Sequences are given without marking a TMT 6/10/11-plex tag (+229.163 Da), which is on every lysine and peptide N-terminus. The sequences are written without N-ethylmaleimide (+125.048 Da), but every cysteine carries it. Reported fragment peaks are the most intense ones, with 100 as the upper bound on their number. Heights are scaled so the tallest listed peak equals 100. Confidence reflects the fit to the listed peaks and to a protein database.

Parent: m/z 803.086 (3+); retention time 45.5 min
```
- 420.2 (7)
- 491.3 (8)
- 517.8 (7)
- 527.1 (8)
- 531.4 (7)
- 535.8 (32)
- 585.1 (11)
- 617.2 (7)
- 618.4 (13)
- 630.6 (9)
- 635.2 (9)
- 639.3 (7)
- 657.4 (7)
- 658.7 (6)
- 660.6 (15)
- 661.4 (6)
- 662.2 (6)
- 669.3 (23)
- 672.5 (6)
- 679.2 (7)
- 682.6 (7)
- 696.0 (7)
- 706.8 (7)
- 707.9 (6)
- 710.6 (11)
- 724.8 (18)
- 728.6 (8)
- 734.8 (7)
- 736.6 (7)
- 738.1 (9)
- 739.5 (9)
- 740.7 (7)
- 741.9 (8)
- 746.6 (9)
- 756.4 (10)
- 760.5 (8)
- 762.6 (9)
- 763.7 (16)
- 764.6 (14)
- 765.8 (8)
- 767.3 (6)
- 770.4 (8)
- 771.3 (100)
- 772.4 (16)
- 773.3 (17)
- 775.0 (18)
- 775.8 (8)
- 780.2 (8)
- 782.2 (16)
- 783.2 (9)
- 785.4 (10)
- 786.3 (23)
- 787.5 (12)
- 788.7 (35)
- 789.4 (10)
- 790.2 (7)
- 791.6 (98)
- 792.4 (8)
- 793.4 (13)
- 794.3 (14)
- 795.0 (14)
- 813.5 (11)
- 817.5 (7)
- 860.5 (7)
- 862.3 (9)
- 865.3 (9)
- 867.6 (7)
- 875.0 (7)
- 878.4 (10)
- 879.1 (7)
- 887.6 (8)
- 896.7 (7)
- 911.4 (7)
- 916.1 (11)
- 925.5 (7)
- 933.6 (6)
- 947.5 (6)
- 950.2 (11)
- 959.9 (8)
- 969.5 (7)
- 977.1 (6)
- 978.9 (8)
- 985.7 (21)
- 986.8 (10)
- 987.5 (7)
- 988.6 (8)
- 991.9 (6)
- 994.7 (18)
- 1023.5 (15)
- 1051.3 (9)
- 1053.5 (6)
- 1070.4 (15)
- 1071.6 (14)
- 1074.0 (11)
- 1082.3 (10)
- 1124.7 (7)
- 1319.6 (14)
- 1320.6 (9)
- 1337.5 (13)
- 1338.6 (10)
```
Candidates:
1) LVASGPSQTPVFETEGSAGTSR (90%)
Modifications: only the fixed ones
Molecular formula: C100[13C]4H168N27[15N]O37
Theoretical neutral mass: 2406.2230 Da
Explained intensity: 15%
From protein: CST complex subunit CTC1 (Ctc1, Q5SUQ9)
Residues: 814-835
Organism: Mus musculus
Stretches of unproven order: L1-G5, P6-Q8, P10-E13, T14-E15, G16-S17, G19-R22
Assigned peaks: 535.8 [b9 2+], 669.3 [y13 2+], 985.7 [b18-H2O 2+], 994.7 [b18 2+ or y10], 1337.5 [y13], 813.5 [b14-H2O 2+ or a7], 950.2 [b17-H2O 2+], 1338.6 [y13 M+1], 635.2 [y7], 865.3 [y9], 491.3 [y5], 969.5 [b8], 420.2 [y4], 657.4 [b5]

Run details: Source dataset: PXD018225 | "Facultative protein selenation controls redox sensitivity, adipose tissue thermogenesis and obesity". The sample was prepared from Mus musculus. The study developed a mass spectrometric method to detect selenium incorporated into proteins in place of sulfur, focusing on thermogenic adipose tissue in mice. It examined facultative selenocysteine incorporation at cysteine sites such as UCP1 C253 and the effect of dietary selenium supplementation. The protein sample was treated with trypsin for digestion. Acquired on LTQ Orbitrap Velos with CID. The fragment scans are low resolution (about ±0.5 m/z).